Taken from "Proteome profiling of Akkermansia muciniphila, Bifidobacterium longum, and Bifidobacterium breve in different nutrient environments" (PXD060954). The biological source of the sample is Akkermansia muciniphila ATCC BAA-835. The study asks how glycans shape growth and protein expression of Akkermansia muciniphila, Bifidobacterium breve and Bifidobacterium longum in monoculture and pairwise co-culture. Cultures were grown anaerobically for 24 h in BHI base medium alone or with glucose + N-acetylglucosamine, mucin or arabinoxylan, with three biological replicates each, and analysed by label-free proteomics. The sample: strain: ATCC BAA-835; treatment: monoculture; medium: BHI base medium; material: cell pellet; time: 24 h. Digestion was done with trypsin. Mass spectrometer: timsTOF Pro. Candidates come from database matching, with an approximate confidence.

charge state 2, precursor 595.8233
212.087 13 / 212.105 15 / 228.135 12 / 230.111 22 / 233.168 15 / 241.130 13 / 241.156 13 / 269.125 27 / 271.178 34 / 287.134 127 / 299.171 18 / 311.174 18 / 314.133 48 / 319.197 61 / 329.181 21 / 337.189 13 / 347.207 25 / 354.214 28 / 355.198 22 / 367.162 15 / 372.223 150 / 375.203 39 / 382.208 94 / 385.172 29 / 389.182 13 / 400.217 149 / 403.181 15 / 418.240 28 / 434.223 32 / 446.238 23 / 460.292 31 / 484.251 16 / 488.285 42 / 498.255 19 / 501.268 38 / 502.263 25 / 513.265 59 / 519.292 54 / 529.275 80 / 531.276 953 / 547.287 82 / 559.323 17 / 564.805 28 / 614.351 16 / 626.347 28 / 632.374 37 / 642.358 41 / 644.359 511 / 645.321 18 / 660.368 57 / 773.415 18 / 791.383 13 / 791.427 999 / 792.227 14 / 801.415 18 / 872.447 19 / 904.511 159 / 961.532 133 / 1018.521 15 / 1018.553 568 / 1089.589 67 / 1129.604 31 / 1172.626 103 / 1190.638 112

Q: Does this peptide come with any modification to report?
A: No reportable modification.

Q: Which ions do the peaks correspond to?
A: 319.197 is y3+, 434.223 is y4+, 531.276 is y5+, 644.359 is y6+, 791.427 is y7+, 904.511 is y8+, 961.532 is y9+, 1018.553 is y10+, 1089.589 is y11+, 230.111 is b3+, 287.134 is b4+, 400.217 is b5+, 547.287 is b6+, 660.368 is b7+, 872.447 is b9+, 513.265 is y5-H2O+, 626.347 is y6-H2O+, 773.415 is y7-H2O+, 501.268 is y10-NH3++, 212.105 is b3-H2O+, 269.125 is b4-H2O+, 382.208 is b5-H2O+, 529.275 is b6-H2O+, 642.358 is b7-H2O+, 372.223 is a5+, 519.292 is a6+, 632.374 is a7+, 1190.638 is prec+, 228.135 is internal-GGL, 299.171 is internal-AGGL, 314.133 is internal-PDT, 375.203 is internal-GGLF, 385.172 is internal-PDTA

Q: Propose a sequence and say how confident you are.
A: {"TAGGLFLPDTAK": "almost certain, 99%"}